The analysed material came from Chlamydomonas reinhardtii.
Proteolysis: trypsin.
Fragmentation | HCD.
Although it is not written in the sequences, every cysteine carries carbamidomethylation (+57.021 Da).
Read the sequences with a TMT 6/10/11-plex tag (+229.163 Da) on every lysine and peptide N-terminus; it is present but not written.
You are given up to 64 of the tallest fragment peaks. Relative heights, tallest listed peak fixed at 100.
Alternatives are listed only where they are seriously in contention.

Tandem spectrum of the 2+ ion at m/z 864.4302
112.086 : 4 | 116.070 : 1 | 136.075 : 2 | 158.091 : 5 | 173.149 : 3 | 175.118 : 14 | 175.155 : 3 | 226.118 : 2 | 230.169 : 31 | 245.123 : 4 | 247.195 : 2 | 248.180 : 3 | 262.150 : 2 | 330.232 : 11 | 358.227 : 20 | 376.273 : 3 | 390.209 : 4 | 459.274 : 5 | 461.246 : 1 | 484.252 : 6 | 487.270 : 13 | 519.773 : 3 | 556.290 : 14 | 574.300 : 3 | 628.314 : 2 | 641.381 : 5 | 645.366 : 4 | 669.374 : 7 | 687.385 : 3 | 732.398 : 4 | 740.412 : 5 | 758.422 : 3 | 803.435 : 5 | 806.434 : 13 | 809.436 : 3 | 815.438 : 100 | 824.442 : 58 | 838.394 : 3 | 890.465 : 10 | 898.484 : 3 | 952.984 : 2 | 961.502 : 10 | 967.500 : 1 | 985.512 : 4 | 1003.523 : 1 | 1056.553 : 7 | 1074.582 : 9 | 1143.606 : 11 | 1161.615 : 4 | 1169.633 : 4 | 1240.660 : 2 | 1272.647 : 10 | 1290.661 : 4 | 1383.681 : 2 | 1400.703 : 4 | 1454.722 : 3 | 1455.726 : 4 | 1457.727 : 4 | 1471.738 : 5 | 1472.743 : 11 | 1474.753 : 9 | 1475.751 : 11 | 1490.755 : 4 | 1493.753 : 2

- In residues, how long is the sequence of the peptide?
  It has 15 residues.

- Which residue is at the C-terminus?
  Arginine (R)

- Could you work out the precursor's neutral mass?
  The neutral mass is 1726.846 Da, from (m/z − 1.00728) × 2.

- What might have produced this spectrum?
  QES(+79.97)LASASALAGASR (firm)

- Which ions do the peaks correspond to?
  815.438 p-H3PO4++
230.169 whole tag
358.227 b1+
556.290 b3-H3PO4+
175.118 y1+
487.270 b2+
1143.606 y13-H3PO4+
330.232 a1+
1272.647 y14-H3PO4+
961.502 y11+
890.465 y10+
1074.582 y12+
669.374 b4-H3PO4+
1056.553 b9-H3PO4+
740.412 b5-H3PO4+
158.091 y1-NH3+
459.274 a2+
803.435 y9+
245.123 y2-NH3+
390.209 y4+
1169.633 b10-H3PO4+
112.086 Imm-R-NH3
645.366 y7+
732.398 y8+
985.512 b8-H3PO4+
898.484 b7-H3PO4+
838.394 b5+
1240.660 b11-H3PO4+
262.150 y2+
461.246 y5+

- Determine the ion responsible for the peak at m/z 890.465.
  The ion y10+ gives the peak at m/z 890.465; it corresponds to the last 10 residues (SASALAGASR), charge 1+.

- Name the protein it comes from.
  Uncharacterized protein (CHLRE_16g682850v5, A0A2K3CUY1), residues 561 to 575.